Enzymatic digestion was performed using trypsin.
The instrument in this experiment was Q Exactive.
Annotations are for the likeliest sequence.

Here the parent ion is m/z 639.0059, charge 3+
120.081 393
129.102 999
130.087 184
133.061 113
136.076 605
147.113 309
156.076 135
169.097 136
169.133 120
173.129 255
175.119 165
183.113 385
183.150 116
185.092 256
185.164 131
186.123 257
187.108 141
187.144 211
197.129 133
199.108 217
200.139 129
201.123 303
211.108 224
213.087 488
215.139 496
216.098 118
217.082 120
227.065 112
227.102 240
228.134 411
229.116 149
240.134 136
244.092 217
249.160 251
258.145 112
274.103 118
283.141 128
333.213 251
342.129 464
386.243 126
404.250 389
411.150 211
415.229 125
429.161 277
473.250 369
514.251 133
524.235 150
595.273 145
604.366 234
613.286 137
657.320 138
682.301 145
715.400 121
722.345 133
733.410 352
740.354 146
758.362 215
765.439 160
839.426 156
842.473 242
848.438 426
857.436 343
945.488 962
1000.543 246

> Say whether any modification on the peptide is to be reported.
No modification to report.

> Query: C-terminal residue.
Lysine, i.e. K.

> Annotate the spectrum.
147.113 y_1, 333.213 y_3, 404.250 y_4, 604.366 y_6, 733.410 y_7, 848.438 y_8, 945.488 y_9, 473.250 y_9²⁺, 228.134 b_2, 657.320 b_6, 758.362 b_7, 857.436 b_8, 129.102 y_1-H2O, 130.087 y_1-NH3, 386.243 y_4-H2O, 715.400 y_7-H2O, 211.108 b_2-NH3, 740.354 b_7-H2O, 839.426 b_8-H2O, 200.139 a_2, 240.134 ASV-H2O internal, 258.145 ASV internal, 342.129 PDE internal, 429.161 PDES internal, 613.286 PDESIA internal

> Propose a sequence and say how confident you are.
LNEDGKTVIPDESIASVK [very high, 99%]

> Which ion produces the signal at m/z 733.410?
m/z 733.410 corresponds to y_7, i.e. the last 7 residues (ESIASVK), charge 1+.

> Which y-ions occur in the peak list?
y1, y3, y4, y6, y7, y8 and y9.

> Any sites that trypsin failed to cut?
The number of missed sites is 1: after K6.

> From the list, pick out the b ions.
b2, b6, b7 and b8.